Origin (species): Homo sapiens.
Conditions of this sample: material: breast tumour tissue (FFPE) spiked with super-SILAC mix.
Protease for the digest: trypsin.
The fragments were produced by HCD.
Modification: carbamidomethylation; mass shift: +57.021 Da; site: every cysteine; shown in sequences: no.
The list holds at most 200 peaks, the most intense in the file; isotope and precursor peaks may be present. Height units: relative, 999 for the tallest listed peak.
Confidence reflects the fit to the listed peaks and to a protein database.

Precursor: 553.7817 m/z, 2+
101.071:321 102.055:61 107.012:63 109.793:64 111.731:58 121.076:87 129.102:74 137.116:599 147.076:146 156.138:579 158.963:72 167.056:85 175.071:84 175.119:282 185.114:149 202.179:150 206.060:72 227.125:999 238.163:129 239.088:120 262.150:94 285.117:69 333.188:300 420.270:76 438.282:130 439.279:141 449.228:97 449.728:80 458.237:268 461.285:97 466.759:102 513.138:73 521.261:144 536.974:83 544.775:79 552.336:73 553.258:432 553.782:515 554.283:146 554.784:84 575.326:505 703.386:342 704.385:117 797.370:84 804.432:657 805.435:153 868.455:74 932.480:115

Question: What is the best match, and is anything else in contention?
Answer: SSQTQNKASR (firm)

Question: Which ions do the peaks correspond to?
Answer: 175.119 y1 +R, 262.150 y2 +S, 333.188 y3 +A, 461.285 y4 +K, 575.326 y5 +N, 703.386 y6 +Q, 804.432 y7 +T, 175.071 b2 +SS, 458.237 y8-NH3^2, 285.117 b3-H2O, 147.076 a2, 544.775 parent-H2O^2, 553.782 parent^2, 101.071 Imm-Q, 554.283 parent^2 13C, 554.784 parent^2 13C2, 704.385 y6 13C, 805.435 y7 13C

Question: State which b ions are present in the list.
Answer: b2.

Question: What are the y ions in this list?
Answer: y1, y2, y3, y4, y5, y6 and y7.